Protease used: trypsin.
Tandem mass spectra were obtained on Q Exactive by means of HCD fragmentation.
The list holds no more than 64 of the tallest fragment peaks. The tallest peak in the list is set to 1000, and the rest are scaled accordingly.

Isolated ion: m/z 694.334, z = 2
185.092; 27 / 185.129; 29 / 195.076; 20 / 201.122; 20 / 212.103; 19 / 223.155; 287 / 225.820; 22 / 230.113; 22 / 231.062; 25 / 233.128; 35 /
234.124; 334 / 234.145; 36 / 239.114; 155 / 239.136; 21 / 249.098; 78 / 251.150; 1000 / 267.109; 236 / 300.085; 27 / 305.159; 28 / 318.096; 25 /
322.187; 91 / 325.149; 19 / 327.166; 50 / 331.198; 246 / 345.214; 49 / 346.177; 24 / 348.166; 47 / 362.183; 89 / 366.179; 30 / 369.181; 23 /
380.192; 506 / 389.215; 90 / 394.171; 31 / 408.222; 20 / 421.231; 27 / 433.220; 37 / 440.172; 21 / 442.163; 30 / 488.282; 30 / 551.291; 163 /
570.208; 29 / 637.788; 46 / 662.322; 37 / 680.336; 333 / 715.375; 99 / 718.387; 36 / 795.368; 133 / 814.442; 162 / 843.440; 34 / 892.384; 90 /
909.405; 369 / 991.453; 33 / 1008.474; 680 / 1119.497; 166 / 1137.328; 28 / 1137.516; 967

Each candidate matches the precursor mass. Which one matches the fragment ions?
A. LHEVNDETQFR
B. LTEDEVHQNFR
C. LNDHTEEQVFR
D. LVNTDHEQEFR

Option A. Matched b and y ion counts: 10 for A, 2 for B, 2 for C and 3 for D.

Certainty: 99%
Marked peaks:
251.150	b2
1137.516	y9
1008.474	y8
380.192	b3
909.405	y7
680.336	y5
223.155	a2
267.109	int(HE)
1119.497	y9-H2O
551.291	y4
239.114	int(HE-CO)
795.368	y6
322.187	y2
892.384	y7-NH3
362.183	b3-H2O
249.098	int(HE-H2O)
348.166	int(HEV-H2O)
637.788	y10++
433.220	y3-NH3
662.322	y5-H2O
991.453	y8-NH3
366.179	int(HEV)
305.159	y2-NH3
230.113	int(TQ)
212.103	int(TQ-H2O)